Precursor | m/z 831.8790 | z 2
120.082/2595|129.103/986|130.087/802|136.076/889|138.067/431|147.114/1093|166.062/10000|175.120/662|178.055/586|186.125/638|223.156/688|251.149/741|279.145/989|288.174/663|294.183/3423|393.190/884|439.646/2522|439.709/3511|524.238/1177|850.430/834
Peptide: (+27.99)-HINM(+15.99)DGTINVDDFK
Assignment confidence: 0.90
Modified residues: formylation on the N-terminus and oxidation on M4
Elemental formula: C70H107N19O26S
Monoisotopic mass: 1661.7355 Da
Backbone bonds with an ion: 7 of 13
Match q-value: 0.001
Protein match: U5 small nuclear ribonucleoprotein 200 kDa helicase (SNRNP200, O75643)
Species: Homo sapiens
Precursor neutral mass: 1661.743 Da
Fragment assignments:
mz,ion
120.082,immonium F
129.103,y(1)-H2O
130.087,y(1)-NH3
138.067,a(1)
147.114,y(1)
166.062,b(1)
251.149,a(2)
279.145,b(2)
294.183,y(2)
393.190,b(3)
524.238,y(4)
850.430,y(7)

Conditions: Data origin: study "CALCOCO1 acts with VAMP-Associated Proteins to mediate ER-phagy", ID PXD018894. Sample organism: Homo sapiens. Recorded for this sample: strain: Flp-In T-REx HEK293; material: cell lysate; genotype: stable expression of EGFP-CALCOCO1; treatment: bait: EGFP-CALCOCO1; extract: GFP immunoprecipitate. The protein sample was treated with trypsin for digestion. Precursors were fragmented using HCD; instrument: Q Exactive.